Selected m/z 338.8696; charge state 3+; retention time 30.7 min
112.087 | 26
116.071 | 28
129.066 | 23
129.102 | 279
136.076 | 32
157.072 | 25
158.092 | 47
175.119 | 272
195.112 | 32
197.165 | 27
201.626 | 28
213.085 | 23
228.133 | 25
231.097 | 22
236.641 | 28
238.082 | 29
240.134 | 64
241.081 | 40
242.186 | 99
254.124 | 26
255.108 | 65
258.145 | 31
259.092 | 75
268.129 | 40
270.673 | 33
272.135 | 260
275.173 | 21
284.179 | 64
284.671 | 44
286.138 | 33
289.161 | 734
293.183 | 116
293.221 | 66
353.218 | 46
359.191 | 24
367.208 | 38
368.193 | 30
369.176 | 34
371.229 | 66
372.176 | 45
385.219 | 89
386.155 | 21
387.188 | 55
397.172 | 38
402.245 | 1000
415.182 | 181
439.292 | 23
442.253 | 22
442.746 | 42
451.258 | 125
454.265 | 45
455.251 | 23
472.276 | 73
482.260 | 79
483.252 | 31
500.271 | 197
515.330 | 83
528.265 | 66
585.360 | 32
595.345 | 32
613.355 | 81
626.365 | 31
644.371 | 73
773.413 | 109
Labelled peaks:
175.119,y1+ +R
289.161,y2+ +N
402.245,y3+ +L
201.626,y3++
515.330,y4+ +I
644.371,y5+ +E
773.413,y6+ +E
451.258,y7++ +K
242.186,b2+ +LK
371.229,b3+ +E
500.271,b4+ +E
613.355,b5+ +I
158.092,y1-NH3+
272.135,y2-NH3+
385.219,y3-NH3+
626.365,y5-H2O+
442.253,y7-H2O++
442.746,y7-NH3++
353.218,b3-H2O+
482.260,b4-H2O+
595.345,b5-H2O+
472.276,a4+
585.360,a5+
228.133,internal LN
231.097,internal EE-CO
240.134,internal KE-H2O
241.081,internal EE-H2O
258.145,internal KE
259.092,internal EE
369.176,internal KEE-H2O
372.176,internal EEI
387.188,internal KEE
112.087,imm. R-NH3
Match: LKEEILNR - 99%
PTMs: none
Formula: C44H79N13O14
Error: +0.0 ppm
Matched intensity: 72%
Bond coverage: 7 of 7
Source protein: Mitochondrial tRNA methylthiotransferase CDK5RAP1 (CDK5RAP1, Q96SZ6)
Species: Homo sapiens

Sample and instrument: The sample analysed here came from Homo sapiens. The protease used was trypsin. Fragmentation was carried out by HCD.